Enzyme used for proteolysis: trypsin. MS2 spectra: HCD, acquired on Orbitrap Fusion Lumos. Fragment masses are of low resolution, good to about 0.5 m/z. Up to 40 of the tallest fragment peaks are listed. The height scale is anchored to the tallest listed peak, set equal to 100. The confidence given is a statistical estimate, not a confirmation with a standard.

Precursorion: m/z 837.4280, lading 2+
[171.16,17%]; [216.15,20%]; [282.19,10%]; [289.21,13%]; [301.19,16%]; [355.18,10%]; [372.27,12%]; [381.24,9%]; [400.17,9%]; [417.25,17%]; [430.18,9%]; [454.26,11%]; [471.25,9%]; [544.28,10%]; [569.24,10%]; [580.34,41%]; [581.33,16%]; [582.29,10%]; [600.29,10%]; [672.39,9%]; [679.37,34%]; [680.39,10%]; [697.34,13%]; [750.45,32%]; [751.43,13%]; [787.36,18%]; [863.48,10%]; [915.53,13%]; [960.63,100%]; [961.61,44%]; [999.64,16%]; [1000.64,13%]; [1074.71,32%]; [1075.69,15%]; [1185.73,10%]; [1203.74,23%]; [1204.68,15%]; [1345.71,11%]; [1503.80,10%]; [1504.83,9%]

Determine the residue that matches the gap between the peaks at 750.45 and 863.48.
Between the peaks lies a gap of 113.03, matching leucine or isoleucine (L/I), for which the residue mass is 113.08.

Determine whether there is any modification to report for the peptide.
No, nothing to report.

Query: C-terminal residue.
Lysine, written K.

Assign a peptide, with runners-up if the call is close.
AVDGQENPLAVYQAAK
Estimated probability: 0.99

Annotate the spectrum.
171.16 -> b2 | 289.21 -> y3 | 400.17 -> y4-NH3 | 417.25 -> y4 | 454.26 -> b5-NH3 | 471.25 -> b5 | 580.34 -> y5 | 581.33 -> y5 M+1 | 600.29 -> b6 | 679.37 -> y6 | 680.39 -> y6 M+1 | 697.34 -> b7-NH3 | 750.45 -> y7 | 751.43 -> y7 M+1 | 863.48 -> y8 | 960.63 -> y9 | 961.61 -> y9 M+1 | 1074.71 -> y10 | 1075.69 -> y10 M+1 | 1185.73 -> y11-H2O | 1203.74 -> y11 | 1204.68 -> y11 M+1 | 1503.80 -> y14 | 1504.83 -> y14 M+1

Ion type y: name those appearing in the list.
y3, y4, y5, y6, y7, y8, y9, y10, y11 and y14.

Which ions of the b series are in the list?
b2, b5 and b6.

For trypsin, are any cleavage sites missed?
None were missed.

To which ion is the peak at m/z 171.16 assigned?
m/z: 171.16 | Ion: b2 | Description: the first 2 residues (AV), charge 1+